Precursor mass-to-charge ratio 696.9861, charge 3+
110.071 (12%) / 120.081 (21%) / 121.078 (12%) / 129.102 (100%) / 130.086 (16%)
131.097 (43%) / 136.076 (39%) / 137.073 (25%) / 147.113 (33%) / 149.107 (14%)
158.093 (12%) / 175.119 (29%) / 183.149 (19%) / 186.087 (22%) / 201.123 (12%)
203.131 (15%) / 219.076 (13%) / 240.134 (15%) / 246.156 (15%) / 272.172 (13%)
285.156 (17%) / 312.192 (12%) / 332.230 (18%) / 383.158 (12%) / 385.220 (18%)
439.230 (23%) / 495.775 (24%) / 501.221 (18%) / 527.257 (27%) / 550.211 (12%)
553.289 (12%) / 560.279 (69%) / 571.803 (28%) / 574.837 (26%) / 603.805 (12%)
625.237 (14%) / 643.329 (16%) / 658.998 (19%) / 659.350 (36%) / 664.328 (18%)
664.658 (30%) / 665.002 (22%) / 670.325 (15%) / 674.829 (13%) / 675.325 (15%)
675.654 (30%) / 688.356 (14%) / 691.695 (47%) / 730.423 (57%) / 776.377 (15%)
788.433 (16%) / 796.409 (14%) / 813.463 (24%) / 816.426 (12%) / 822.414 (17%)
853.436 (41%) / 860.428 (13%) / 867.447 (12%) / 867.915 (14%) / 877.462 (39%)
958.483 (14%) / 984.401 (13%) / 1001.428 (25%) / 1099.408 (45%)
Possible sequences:
* KQNS[+79.9663]SPFDDLM[+15.9949]GNNLGKK | about even, 55%
* KQNSS[+79.9663]PFDDLM[+15.9949]GNNLGKK | about even, 45%
These differ only in where the modification sits.
Precursor neutral mass: 2087.936 Da
Fragment assignments, taking the likeliest candidate:
ion	m/z
b2-H2O(2+)	120.08
y1-H2O	129.10
y1-NH3	130.09
y1	147.11
b2-NH3	240.13
int NLG	285.16
y3	332.23
y8(2+)	439.23
y9(2+)	495.78
b9-H3PO4(2+)	501.22
b5-H3PO4	527.26
b9(2+)	550.21
y10(2+)	553.29
b5	625.24
p-H3PO4(3+)	664.33
p-H3PO4(3+) iso1	664.66
p-H3PO4(3+) iso2	665.00
y12-H2O(2+)	675.33
p-CH4SO(3+)	675.65
y7	730.42
y14(2+)	776.38
y8-CH4SO	813.46
y8-NH3	860.43
y16-H3PO4(2+)	867.92
y8	877.46
b9-H3PO4	1001.43
b9	1099.41

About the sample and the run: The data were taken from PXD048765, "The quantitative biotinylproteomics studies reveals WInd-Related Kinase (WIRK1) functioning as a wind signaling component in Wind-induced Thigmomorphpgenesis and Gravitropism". Sample source (organism): Arabidopsis thaliana. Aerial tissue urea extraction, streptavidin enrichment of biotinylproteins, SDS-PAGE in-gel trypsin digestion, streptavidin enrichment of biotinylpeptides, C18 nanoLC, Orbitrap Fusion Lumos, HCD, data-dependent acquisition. Conditions of this sample: material: aerial parts; treatment: wind 4 m/s for 5 min; genotype: MKK1-TurboID transgenic. MS/MS acquired on Orbitrap Fusion Lumos.